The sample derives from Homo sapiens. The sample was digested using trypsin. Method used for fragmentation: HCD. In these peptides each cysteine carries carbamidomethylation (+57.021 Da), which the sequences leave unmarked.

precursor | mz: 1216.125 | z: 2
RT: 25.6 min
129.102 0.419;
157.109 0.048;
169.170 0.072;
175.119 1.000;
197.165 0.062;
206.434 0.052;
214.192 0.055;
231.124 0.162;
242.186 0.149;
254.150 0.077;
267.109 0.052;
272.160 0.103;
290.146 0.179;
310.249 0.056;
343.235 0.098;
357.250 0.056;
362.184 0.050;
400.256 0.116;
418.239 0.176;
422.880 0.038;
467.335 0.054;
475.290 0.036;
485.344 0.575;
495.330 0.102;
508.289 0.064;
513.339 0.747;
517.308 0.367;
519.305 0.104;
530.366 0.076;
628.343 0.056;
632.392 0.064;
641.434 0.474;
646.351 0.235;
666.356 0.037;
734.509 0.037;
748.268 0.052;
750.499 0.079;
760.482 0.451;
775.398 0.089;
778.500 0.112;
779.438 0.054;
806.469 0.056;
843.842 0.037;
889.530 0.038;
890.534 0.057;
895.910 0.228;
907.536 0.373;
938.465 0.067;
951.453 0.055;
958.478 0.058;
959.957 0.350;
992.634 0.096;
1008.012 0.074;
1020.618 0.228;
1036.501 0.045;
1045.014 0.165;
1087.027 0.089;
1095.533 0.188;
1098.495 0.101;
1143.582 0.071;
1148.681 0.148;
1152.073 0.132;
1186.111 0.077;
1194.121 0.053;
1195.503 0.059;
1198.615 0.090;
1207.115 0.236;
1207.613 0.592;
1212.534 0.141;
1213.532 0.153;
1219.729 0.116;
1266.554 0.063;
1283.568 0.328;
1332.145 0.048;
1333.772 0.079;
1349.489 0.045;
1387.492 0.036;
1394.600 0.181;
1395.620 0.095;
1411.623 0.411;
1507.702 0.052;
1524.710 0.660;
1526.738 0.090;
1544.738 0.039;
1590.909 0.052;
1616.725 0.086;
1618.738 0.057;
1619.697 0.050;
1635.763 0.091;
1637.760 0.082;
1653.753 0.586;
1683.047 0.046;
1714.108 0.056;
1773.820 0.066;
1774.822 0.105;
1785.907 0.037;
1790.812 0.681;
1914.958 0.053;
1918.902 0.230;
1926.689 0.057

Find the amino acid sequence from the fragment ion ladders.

Given a precursor m/z of 1216.125 and a charge of 2+, the neutral mass equals 2430.235 Da.

From a start of water plus a proton (19.018), the y ions read from the C-terminal end:
y1 175.119: +156.101 = R
y2 290.146: +115.027 = D
y3 418.239: +128.093 = K
y4 517.308: +99.069 = V
y5 646.351: +129.043 = E
y6 775.398: +129.047 = E
y7 938.465: +163.067 = Y
y8 1098.495: +160.030 = C(+57.02)
y9 1212.534: +114.039 = N
y10 1283.568: +71.034 = A
y11 1411.623: +128.055 = Q
y12 1524.710: +113.087 = L/I
y13 1653.753: +129.043 = E
y14 1790.812: +137.059 = H
y15 1918.902: +128.090 = K
Last y ion to whole peptide (MH+): 512.34 = unidentified residues

b ladder as read from the N-terminus, with a proton (1.007) as the base:
b2 242.186: +241.179 = possibly K + L/I (order not shown)
b3 343.235: +101.049 = T
b4 400.256: +57.021 = G
b5 513.339: +113.083 = L/I
b6 641.434: +128.095 = K
b7 778.500: +137.066 = H
b8 907.536: +129.036 = E
b9 1020.618: +113.082 = L/I
b10 1148.681: +128.063 = Q
b11 1219.729: +71.048 = A
b12 1333.772: +114.043 = N
b ion 1785.907: +452.135 = unidentified residues
b ion 1914.958: +129.051 = E

The steps fix <241.179>TGLKHELQANCYEEVKDR, where a mass stands for residues that they leave open. I and L are not distinguished.

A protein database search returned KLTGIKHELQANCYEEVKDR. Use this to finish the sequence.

241.179 = KL (calculated 241.179)
Total: 2430.233 Da calculated, 2430.235 Da from the precursor.

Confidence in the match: very high
Fragment annotation:
m/z 157.109: y1-H2O
m/z 175.119: y1
m/z 214.192: a2
m/z 242.186: b2
m/z 254.150: int. LTG-H2O
m/z 267.109: int. HE
m/z 272.160: int. LTG
m/z 290.146: y2
m/z 343.235: b3
m/z 400.256: b4
m/z 418.239: y3
m/z 485.344: a5
m/z 495.330: b5-H2O
m/z 508.289: int. IKHE
m/z 513.339: b5
m/z 517.308: y4
m/z 628.343: y5-H2O
m/z 641.434: b6
m/z 646.351: y5
m/z 750.499: a7
m/z 760.482: b7-H2O
m/z 775.398: y6
m/z 778.500: b7
m/z 889.530: b8-H2O
m/z 895.910: y14²⁺
m/z 907.536: b8
m/z 938.465: y7
m/z 951.453: y15-NH3²⁺
m/z 959.957: y15²⁺
m/z 1020.618: b9
m/z 1036.501: y17-NH3²⁺
m/z 1045.014: y17²⁺
m/z 1087.027: y18-NH3²⁺
m/z 1095.533: y18²⁺
m/z 1098.495: y8
m/z 1148.681: b10
m/z 1152.073: y19²⁺
m/z 1195.503: y9-NH3
m/z 1207.115: precursor-H2O²⁺
m/z 1207.613: precursor-NH3²⁺
m/z 1212.534: y9
m/z 1213.532: y9 13C
m/z 1219.729: b11
m/z 1266.554: y10-NH3
m/z 1283.568: y10
m/z 1333.772: b12
m/z 1394.600: y11-NH3
m/z 1411.623: y11
m/z 1507.702: y12-NH3
m/z 1524.710: y12
m/z 1635.763: y13-H2O
m/z 1653.753: y13
m/z 1785.907: b15
m/z 1790.812: y14
m/z 1914.958: b16
m/z 1918.902: y15